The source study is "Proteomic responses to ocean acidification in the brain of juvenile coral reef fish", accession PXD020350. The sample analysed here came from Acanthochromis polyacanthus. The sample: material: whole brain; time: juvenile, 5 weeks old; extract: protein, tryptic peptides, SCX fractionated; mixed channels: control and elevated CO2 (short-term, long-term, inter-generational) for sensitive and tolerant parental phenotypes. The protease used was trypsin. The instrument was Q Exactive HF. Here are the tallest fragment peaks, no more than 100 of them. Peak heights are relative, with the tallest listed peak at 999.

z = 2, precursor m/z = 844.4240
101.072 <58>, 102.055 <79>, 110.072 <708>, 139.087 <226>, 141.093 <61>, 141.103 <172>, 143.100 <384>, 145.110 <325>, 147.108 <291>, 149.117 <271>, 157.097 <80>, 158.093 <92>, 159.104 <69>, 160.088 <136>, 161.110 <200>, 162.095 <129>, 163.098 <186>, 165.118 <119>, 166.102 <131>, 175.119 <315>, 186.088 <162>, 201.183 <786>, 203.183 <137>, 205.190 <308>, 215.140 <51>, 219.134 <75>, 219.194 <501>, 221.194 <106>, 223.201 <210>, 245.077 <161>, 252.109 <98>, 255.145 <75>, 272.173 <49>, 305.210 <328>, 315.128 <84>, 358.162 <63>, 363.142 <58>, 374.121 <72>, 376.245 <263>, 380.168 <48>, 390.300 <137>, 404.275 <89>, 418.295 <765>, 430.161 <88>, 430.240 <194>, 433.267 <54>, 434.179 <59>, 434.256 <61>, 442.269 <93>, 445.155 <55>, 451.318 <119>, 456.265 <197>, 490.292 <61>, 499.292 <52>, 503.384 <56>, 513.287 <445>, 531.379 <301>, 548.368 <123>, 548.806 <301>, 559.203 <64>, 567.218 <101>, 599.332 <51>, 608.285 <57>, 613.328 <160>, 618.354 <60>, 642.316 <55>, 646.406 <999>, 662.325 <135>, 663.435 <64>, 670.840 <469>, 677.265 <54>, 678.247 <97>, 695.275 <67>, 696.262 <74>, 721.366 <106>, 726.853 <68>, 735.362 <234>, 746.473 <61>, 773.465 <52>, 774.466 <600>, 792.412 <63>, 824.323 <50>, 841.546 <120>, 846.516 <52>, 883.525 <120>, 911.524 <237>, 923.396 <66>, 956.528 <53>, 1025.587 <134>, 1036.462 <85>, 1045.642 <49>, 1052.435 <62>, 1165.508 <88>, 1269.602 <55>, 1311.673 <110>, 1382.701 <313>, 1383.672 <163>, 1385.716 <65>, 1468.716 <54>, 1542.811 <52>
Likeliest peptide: (itraq8)-LLDQHNAEDELS, 99%
Modified residues: an iTRAQ 8-plex tag on the N-terminus | Monoisotopic mass: 1686.8367 Da | Cleavages seen: 10 of 11 | Observed mass: 1686.833 Da | Order not shown by the fragments: L11-S12
Explained peaks: 101.072 imm Q, 102.055 imm E, 110.072 imm H, 219.134 y2, 305.210 whole tag, 315.128 int NAE, 358.162 int DEL, 374.121 int EDE, 380.168 int QHN, 390.300 a1, 418.295 b1, 445.155 int AEDE, 503.384 a2, 513.287 b6(2+), 531.379 b2, 548.806 b7(2+), 613.328 b8(2+), 646.406 b3, 662.325 b9-17(2+), 670.840 b9(2+), 726.853 b10-17(2+), 735.362 b10(2+), 746.473 a4, 774.466 b4, 883.525 a5, 911.524 b5